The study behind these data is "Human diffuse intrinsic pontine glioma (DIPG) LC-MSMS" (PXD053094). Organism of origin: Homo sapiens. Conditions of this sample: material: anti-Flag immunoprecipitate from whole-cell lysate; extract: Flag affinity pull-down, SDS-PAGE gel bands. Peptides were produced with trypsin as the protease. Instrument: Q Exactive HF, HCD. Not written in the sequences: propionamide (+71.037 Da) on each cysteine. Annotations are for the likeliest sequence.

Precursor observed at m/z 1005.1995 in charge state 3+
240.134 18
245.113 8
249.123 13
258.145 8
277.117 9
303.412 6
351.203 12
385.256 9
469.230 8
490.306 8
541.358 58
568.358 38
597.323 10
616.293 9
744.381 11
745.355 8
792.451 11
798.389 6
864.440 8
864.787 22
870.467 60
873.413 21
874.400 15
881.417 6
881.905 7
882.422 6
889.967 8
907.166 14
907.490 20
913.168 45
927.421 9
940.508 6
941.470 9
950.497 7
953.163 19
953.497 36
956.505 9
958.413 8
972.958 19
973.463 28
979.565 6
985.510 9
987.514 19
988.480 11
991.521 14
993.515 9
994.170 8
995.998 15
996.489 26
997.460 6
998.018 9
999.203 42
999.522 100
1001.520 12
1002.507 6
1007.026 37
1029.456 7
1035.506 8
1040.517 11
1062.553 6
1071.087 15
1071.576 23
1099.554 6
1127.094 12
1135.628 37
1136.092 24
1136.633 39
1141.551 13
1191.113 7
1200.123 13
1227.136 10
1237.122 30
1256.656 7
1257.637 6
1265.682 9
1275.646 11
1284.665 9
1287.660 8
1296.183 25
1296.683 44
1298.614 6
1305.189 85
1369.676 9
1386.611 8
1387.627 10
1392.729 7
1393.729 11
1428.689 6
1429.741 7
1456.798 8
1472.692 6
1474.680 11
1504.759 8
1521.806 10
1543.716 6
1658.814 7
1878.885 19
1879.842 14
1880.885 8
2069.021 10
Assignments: 999.52 = precursor-NH3+++, 1305.19 = y23++, 870.47 = y23+++, 541.36 = y4, 1296.68 = y23-NH3++, 999.20 = precursor-H2O+++, 568.36 = y9++, 1007.03 = y18++, 1237.12 = b22++, 1296.18 = y23-H2O++, 873.41 = b16-H2O++, 1878.89 = b17, 240.13 = EK-H2O internal, 1071.09 = y19++, 249.12 = a2, 1200.12 = y21++, 1127.09 = y20-NH3++, 1001.52 = b8, 792.45 = y13++, 744.38 = b6, 597.32 = PLEEK internal, 998.02 = y18-H2O++, 277.12 = b2, 385.26 = y3, 258.15 = EK internal, 490.31 = y8++, 469.23 = PLEE internal, 1256.66 = y22++, 1191.11 = y21-H2O++, 882.42 = b16++, 1062.55 = y19-NH3++
Possible sequences:
1. FEKPLEEKGEGGEFSVDRPIIDRPIR: 99%
Chemical formula: C134H213N37O42
Mass error: +3.2 ppm
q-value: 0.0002
Protein: SERPINE1 mRNA-binding protein 1 (SERBP1, Q8NC51)
Location: 138-163
Order not shown by the fragments: F1-E2, G9-E13, F14-V16, P19-D22, P24-R26